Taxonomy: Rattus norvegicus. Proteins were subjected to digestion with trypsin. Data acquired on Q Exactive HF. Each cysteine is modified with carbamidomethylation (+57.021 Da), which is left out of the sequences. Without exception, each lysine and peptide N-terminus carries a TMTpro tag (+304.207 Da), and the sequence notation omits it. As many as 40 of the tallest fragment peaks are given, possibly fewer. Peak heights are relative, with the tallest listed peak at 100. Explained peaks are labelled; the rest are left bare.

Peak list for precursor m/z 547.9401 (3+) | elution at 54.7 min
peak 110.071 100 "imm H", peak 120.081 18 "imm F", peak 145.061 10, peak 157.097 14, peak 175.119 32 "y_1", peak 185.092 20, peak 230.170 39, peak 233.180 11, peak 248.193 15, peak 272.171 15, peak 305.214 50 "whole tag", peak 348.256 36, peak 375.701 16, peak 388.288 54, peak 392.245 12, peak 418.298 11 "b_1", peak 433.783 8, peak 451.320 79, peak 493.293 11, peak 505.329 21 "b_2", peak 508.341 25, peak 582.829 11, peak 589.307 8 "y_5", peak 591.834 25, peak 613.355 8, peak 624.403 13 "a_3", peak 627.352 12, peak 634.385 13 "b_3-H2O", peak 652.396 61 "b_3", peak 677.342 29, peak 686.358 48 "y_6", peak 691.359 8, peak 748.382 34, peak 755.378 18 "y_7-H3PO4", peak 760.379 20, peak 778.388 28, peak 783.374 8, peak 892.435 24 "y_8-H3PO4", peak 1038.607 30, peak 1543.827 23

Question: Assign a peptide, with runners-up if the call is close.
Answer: LSFHS(+79.97)PSAQQR
Estimated probability: 99%

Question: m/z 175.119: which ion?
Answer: Peak at m/z 175.119, assigned y_1: the last residue (R), charge 1+.